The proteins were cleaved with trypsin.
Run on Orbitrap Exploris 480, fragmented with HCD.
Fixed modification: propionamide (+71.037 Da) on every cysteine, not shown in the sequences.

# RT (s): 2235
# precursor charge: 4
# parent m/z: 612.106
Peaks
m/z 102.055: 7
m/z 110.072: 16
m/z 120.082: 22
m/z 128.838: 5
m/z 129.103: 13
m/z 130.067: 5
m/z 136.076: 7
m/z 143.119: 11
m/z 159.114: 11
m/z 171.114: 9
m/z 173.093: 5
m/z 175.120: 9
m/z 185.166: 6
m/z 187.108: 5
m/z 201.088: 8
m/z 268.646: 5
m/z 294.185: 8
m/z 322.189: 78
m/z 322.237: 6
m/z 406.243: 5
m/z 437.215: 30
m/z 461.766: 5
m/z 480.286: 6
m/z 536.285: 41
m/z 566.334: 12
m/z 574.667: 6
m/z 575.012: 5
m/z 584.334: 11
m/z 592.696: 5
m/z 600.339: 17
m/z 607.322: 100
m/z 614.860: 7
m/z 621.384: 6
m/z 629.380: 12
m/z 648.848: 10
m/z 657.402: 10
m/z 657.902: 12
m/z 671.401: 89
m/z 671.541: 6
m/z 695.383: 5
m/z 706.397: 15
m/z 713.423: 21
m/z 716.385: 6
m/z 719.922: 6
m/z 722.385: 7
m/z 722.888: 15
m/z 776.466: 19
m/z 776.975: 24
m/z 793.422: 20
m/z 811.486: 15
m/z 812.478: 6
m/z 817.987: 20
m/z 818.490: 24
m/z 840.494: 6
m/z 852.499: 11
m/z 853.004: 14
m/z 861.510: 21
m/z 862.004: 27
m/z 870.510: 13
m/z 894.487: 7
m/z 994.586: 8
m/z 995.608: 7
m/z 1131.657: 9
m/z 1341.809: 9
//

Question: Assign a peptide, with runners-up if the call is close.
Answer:
1) KTQELIPLAHPIPLTSVAVDFR 0.99

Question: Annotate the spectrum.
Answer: 607.322: y(5), 671.401: b(12)(2+), 322.189: y(2), 536.285: y(4), 437.215: y(3), 862.004: b(16)-NH3(2+), 818.490: b(15)-NH3(2+), 776.975: b(14)(2+) 13C, 120.082: imm F, 713.423: b(6), 861.510: b(16)-H2O(2+), 817.987: b(15)-H2O(2+), 793.422: y(7), 776.466: b(14)(2+), 600.339: b(5), 110.072: imm H, 706.397: y(6), 870.510: b(16)(2+), 566.334: b(10)(2+), 629.380: PLAHPI internal, 143.119: VA-CO internal, 159.114: SV-CO internal, 175.120: y(1), 1131.657: b(10), 1341.809: b(12), 171.114: VA internal, 994.586: b(9), 102.055: imm E, 614.860: b(11)(2+), 480.286: b(13)(3+), 719.922: b(13)(2+), 268.646: y(4)(2+), 187.108: SV internal

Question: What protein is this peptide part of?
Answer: Cyclic pyranopterin monophosphate synthase (moaC, A0A1M6ACD7, Desulfofundulus thermosubterraneus), residues 73 to 94.